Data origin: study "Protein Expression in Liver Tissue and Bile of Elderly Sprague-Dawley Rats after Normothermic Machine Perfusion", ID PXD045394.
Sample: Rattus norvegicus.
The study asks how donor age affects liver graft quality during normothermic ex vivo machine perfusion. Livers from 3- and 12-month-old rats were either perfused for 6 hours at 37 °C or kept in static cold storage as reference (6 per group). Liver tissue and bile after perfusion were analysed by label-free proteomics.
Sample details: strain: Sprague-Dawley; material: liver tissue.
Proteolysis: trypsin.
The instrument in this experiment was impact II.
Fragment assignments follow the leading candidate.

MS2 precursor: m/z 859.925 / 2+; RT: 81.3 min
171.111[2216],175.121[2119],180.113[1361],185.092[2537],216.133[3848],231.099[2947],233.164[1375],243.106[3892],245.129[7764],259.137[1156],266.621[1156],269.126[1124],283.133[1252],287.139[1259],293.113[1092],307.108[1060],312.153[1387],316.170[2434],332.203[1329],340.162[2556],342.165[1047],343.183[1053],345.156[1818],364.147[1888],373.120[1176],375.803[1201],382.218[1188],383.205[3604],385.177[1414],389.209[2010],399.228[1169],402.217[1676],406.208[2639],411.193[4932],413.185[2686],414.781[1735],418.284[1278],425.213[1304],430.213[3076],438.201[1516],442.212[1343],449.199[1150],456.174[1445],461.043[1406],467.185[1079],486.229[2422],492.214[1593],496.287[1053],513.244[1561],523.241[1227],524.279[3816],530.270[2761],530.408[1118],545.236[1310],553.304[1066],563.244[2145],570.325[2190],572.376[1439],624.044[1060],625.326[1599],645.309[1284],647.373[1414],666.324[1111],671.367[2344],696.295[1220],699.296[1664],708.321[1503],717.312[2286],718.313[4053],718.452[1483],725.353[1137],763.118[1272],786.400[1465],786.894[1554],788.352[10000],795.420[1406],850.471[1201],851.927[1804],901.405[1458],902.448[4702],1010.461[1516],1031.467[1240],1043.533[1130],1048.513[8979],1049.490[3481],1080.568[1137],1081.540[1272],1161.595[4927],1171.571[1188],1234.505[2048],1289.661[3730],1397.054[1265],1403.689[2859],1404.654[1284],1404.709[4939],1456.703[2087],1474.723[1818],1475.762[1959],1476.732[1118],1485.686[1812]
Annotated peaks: y1 175.121, y3 425.213, y5 717.312, y6 788.352, y8 1048.513, y9 1161.595, y11 1289.661, y12 1403.689, y13 1474.723, y14++ 786.400, b2 245.129, b3 316.170, b4 430.213, y5-H2O 699.296, y7-H2O++ 442.212, y8-NH3 1031.467, y13-H2O 1456.703, b4-NH3 413.185, a4 402.217, internal PANG 340.162, internal YEY 456.174
Matches:
#1 FPANGALFLAYEYSR (very high)
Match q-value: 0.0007 | Protein match: Mitochondrial ornithine transporter 1 (Slc25a15, A0A0G2K309) | Residues: 277-291 | Protein's organism: Rattus norvegicus | Neutral mass: 1717.835 Da | Specificity: one end was not made by the enzyme